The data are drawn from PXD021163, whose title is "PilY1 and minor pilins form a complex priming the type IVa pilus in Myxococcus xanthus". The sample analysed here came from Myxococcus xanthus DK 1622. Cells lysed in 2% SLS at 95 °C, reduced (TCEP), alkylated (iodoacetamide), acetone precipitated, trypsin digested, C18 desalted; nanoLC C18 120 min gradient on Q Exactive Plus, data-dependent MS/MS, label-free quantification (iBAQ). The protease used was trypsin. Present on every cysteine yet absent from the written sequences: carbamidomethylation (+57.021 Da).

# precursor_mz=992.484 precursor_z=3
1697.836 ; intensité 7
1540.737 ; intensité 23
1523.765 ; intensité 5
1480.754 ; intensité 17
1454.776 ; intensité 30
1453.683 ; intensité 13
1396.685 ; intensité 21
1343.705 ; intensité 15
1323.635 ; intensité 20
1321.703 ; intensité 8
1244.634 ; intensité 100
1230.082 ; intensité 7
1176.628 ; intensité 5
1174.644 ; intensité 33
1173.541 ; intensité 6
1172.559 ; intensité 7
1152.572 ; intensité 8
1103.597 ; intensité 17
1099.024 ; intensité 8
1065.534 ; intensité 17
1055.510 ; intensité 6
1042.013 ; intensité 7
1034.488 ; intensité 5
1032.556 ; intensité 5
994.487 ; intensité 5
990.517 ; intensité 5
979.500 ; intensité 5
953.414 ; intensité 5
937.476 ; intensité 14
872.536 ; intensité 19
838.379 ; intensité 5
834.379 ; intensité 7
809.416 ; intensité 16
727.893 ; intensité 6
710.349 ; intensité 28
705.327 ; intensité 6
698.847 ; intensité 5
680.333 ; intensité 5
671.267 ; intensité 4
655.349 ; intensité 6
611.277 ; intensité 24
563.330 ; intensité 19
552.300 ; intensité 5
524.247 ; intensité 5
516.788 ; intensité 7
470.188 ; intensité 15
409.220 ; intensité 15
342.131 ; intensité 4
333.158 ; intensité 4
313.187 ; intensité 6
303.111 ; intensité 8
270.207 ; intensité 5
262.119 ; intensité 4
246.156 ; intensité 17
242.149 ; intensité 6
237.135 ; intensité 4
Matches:
1. SNPEDQPILWVGVSGPFSQQVVSDYAR (very likely, 90%)
Chemical formula: C133H199N35O43 | Explained intensity: 33% | Bonds covered: 13 of 26 | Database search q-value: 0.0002 | Neutral mass: 2974.430 Da | Residues the ladder does not order: S1-Q6, P7-L9, W10-V13, S14-G15, P16-F17, A26-R27
Explained peaks:
1697.836 ; intensité 7 = ?
1540.737 ; intensité 23 = y14+
1523.765 ; intensité 5 = ?
1480.754 ; intensité 17 = ?
1454.776 ; intensité 30 = ?
1453.683 ; intensité 13 = ?
1396.685 ; intensité 21 = y12+
1343.705 ; intensité 15 = ?
1323.635 ; intensité 20 = ?
1321.703 ; intensité 8 = ?
1244.634 ; intensité 100 = ?
1230.082 ; intensité 7 = ?
1176.628 ; intensité 5 = ?
1174.644 ; intensité 33 = ?
1173.541 ; intensité 6 = ?
1172.559 ; intensité 7 = ?
1152.572 ; intensité 8 = y10+
1103.597 ; intensité 17 = ?
1099.024 ; intensité 8 = ?
1065.534 ; intensité 17 = y9+
1055.510 ; intensité 6 = ?
1042.013 ; intensité 7 = ?
1034.488 ; intensité 5 = ?
1032.556 ; intensité 5 = ?
994.487 ; intensité 5 = b9+
990.517 ; intensité 5 = ?
979.500 ; intensité 5 = ?
953.414 ; intensité 5 = ?
937.476 ; intensité 14 = y8+
872.536 ; intensité 19 = ?
838.379 ; intensité 5 = ?
834.379 ; intensité 7 = ?
809.416 ; intensité 16 = y7+
727.893 ; intensité 6 = ?
710.349 ; intensité 28 = y6+
705.327 ; intensité 6 = ?
698.847 ; intensité 5 = y12++
680.333 ; intensité 5 = ?
671.267 ; intensité 4 = b6+
655.349 ; intensité 6 = ?
611.277 ; intensité 24 = y5+
563.330 ; intensité 19 = ?
552.300 ; intensité 5 = ?
524.247 ; intensité 5 = y4+
516.788 ; intensité 7 = ?
470.188 ; intensité 15 = int. PEDQ
409.220 ; intensité 15 = y3+
342.131 ; intensité 4 = int. PED
333.158 ; intensité 4 = ?
313.187 ; intensité 6 = ?
303.111 ; intensité 8 = ?
270.207 ; intensité 5 = ?
262.119 ; intensité 4 = ?
246.156 ; intensité 17 = y2+
242.149 ; intensité 6 = ?
237.135 ; intensité 4 = ?